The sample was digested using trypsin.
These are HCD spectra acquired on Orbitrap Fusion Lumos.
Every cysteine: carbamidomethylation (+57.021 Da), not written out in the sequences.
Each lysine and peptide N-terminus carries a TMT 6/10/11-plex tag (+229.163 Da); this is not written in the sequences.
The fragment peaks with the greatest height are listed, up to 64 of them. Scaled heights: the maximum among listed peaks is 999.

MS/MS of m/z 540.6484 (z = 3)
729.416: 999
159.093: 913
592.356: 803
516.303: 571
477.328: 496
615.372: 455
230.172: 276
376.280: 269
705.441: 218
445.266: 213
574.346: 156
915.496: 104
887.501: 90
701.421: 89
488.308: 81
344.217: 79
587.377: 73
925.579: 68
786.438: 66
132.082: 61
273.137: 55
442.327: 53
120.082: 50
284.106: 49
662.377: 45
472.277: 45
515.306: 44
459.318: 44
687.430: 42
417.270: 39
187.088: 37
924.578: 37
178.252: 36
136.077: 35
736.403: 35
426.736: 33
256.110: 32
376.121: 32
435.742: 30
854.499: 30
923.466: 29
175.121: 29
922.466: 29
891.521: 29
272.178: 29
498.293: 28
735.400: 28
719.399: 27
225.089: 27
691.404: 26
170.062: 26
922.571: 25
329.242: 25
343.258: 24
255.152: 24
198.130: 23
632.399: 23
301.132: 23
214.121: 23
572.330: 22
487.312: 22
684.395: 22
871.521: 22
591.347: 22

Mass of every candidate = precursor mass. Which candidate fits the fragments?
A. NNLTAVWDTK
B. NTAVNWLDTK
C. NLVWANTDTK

Best fit: B
The matched b and y ions number 4 for A, 11 for B and 4 for C.

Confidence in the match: firm
Annotation: 729.416 b5 | 159.093 imm W | 592.356 y3 | 516.303 b3 | 477.328 y2 | 615.372 b4 | 230.172 intact tag | 376.280 y1 | 705.441 y4 | 445.266 b2 | 574.346 y3-H2O | 915.496 b6 | 887.501 a6 | 701.421 a5 | 488.308 a3 | 344.217 b1 | 587.377 a4 | 273.137 int NW-CO | 459.318 y2-H2O | 687.430 y4-H2O | 417.270 a2 | 891.521 y5 | 498.293 b3-H2O | 301.132 int NW | 214.121 int VN